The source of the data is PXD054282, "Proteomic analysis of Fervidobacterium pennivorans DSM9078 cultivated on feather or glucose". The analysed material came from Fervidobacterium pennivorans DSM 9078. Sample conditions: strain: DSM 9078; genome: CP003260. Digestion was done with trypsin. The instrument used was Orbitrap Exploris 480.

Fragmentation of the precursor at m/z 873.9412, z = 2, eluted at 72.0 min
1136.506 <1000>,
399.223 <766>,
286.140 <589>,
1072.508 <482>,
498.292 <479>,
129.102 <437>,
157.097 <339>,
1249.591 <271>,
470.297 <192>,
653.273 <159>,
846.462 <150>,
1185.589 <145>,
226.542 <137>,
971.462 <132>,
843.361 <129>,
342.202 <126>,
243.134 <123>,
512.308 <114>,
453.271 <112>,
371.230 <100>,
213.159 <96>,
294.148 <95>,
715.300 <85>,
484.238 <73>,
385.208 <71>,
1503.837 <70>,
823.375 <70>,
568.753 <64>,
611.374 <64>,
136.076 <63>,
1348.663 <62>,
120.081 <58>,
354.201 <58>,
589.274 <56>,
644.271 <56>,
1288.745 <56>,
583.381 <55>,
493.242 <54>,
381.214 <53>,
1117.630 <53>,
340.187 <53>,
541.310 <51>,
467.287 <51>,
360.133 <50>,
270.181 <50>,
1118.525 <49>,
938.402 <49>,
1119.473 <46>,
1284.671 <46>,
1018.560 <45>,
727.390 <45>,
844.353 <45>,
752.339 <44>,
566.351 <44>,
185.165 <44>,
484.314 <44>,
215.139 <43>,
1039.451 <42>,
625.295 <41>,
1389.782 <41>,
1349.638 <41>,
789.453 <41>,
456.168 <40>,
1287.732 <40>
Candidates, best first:
1) GVELVIPTDAVC(cam)AQKM(ox) (prob. 99%)
PTMs: carbamidomethylation on C12 and oxidation on M16
Formula: C74H127N19O25S2
Calculated mass: 1745.8692 Da
Precursor error: -0.8 ppm
Bond coverage: 12 of 15
Taxon: Fervidobacterium pennivorans
Specificity: one end was not made by the enzyme
Residues whose order the peaks leave open: G1-V2, A13-Q14, K15-M16
Explained peaks:
- 129.102: a2+
- 157.097: b2+
- 185.165: int(LV-CO)
- 213.159: int(LV)
- 215.139: int(EL-CO)
- 243.134: int(EL)
- 286.140: b3+
- 294.148: y2+
- 342.202: int(VEL)
- 360.133: int(C(cam)AQ)
- 371.230: a4+
- 381.214: b4-H2O+
- 399.223: b4+
- 470.297: a5+
- 484.238: int(PTDAV)
- 493.242: y4+
- 498.292: b5+
- 568.753: y10++
- 583.381: a6+
- 589.274: y5-CH4SO+
- 611.374: b6+
- 625.295: y11++
- 644.271: int(PTDAVC(cam))
- 653.273: y5+
- 752.339: y6+
- 823.375: y7+
- 938.402: y8+
- 1039.451: y9+
- 1072.508: y10-CH4SO+
- 1119.473: y10-NH3+
- 1136.506: y10+
- 1185.589: y11-CH4SO+
- 1249.591: y11+
- 1348.663: y12+